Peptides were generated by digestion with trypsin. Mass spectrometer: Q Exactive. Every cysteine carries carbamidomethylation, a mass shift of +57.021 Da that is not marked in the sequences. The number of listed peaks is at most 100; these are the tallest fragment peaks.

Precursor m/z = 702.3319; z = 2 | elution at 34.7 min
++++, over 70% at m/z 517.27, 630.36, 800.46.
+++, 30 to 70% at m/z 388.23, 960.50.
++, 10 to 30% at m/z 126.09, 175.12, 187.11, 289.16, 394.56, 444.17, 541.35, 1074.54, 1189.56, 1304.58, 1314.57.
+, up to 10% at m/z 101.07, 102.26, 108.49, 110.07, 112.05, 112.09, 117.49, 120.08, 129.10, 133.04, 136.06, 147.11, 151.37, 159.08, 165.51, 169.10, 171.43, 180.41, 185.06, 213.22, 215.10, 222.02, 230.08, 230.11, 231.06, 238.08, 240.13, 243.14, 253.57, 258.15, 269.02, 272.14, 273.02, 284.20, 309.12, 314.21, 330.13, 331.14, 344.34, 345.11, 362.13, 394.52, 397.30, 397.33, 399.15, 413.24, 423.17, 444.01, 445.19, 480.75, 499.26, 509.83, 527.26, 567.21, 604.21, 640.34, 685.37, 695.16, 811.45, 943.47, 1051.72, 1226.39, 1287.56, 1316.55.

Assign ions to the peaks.
immonium R-17 = 112.09; immonium K(ac)-17 = 126.09; immonium C(cam) = 133.04; y1 = 175.12; a2 = 187.11; b2 = 215.10; internal DN = 230.08; internal DD = 231.06; internal LE = 243.14; y2-17 = 272.14; internal K[+42.0106]L = 284.20; y2 = 289.16; b3 = 330.13; internal CK[+42.0106] = 331.14; internal DDN = 345.11; y3 = 388.23; internal K[+42.0106]LE = 413.24; b4 = 444.17; internal NCK[+42.0106] = 445.19; y7^2 = 480.75; y4-18 = 499.26; y4 = 517.27; b5 = 604.21; y5 = 630.36; y6 = 800.46; y7-17 = 943.47; y7 = 960.50; y8 = 1074.54; y9 = 1189.56; y10-17 = 1287.56; y10 = 1304.58

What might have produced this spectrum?
VDDNCK[+42.0106]LEVNR [high, 90%]

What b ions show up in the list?
b2, b3, b4 and b5.

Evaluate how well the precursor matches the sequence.
The m/z calculates to 702.3328, so the error is -1.3 ppm.